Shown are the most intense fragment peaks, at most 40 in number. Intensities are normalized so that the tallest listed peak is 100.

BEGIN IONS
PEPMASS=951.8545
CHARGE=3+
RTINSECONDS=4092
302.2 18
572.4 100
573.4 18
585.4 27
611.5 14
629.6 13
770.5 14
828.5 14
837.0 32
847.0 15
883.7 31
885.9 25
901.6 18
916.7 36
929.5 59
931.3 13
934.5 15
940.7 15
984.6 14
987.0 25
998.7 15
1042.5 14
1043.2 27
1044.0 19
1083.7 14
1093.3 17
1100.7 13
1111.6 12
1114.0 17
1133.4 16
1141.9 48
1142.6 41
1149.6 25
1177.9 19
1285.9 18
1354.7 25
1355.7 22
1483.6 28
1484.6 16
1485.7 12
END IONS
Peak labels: {"y5": 572.4, "y9": 1100.7, "y16^2+": 929.5, "y18^2+ +IN": 1042.5, "b7": 770.5, "b8 +I": 883.7, "b16^3+": 585.4, "b20^2+": 1141.9, "b24^2+": 1354.7, "y5 iso1": 573.4}
Peptide call: AENGK[Carboxymethyl]LVINGKPITIFQERDPTNIK
Match probability: 30%

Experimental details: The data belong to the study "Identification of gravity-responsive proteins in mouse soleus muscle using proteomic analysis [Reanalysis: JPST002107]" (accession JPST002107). Taxon: Mus musculus. The sample: strain: C57BL/6J; material: soleus muscle; treatment: spaceflight. Enzyme: trypsin. Which instrument? LTQ Orbitrap Elite. Fragment m/z values are accurate only to about 0.5.